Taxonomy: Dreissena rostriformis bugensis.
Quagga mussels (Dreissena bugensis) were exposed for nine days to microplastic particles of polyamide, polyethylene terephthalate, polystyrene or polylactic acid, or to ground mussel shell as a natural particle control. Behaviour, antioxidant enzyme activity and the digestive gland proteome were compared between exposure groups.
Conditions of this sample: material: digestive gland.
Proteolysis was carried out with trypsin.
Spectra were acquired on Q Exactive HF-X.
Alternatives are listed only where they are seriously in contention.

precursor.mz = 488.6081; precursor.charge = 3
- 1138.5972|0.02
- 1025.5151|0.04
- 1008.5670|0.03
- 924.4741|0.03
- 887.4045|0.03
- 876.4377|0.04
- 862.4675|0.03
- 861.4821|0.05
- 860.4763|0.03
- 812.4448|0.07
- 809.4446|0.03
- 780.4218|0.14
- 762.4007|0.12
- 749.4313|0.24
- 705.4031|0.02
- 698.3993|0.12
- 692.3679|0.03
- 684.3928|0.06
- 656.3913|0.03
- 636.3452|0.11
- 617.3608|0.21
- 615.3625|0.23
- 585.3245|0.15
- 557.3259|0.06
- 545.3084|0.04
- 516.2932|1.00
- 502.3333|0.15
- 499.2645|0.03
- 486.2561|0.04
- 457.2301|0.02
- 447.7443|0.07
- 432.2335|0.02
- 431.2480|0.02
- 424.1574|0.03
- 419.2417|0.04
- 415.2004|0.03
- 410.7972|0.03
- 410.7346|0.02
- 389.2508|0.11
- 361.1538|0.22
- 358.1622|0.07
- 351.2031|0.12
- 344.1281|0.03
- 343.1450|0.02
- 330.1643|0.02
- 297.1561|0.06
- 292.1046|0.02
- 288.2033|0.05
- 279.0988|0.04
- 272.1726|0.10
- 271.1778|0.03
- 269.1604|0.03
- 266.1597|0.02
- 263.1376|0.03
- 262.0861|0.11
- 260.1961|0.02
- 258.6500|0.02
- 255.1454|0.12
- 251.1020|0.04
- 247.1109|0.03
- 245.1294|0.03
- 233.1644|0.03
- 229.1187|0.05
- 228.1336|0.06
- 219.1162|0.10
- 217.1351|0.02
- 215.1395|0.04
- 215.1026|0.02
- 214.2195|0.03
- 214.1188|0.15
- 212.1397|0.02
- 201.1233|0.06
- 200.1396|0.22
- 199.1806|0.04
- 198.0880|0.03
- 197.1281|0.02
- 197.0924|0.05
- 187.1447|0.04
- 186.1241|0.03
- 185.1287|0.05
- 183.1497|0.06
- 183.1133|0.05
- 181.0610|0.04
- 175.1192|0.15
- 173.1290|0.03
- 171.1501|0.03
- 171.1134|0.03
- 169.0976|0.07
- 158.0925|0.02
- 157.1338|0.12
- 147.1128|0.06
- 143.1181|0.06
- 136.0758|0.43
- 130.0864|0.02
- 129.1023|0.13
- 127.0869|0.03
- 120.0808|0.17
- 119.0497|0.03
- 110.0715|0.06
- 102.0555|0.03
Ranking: {"KVEEVVYDLTIR": 0.99}
Chemical formula: C66H110N16O21 | Calculated mass: 1462.8031 Da | Precursor mass error: -0.5 ppm | Share of listed intensity explained: 27% | From protein: Translin (DPMN_176342, A0A9D4EB35) | Location: 182-193 | Neutral mass: 1462.802 Da
Peaks accounted for: 136.0758 (imm. Y), 617.3608 (y(5)), 502.3333 (y(4)), 585.3245 (b(5)), 175.1192 (y(1)), 780.4218 (y(6)), 636.3452 (b(11)-H2O++), 389.2508 (y(3)), 358.1622 (int(VEE)), 684.3928 (b(6)), 557.3259 (a(5)), 861.4821 (y(7)-H2O), 288.2033 (y(2)), 486.2561 (b(4)), 862.4675 (y(7)-NH3), 102.0555 (imm. E), 186.1241 (y(3)-H2O++), 271.1778 (y(2)-NH3), 457.2301 (int(VEEV)), 431.2480 (y(7)-H2O++), 158.0925 (y(1)-NH3), 330.1643 (int(DLT))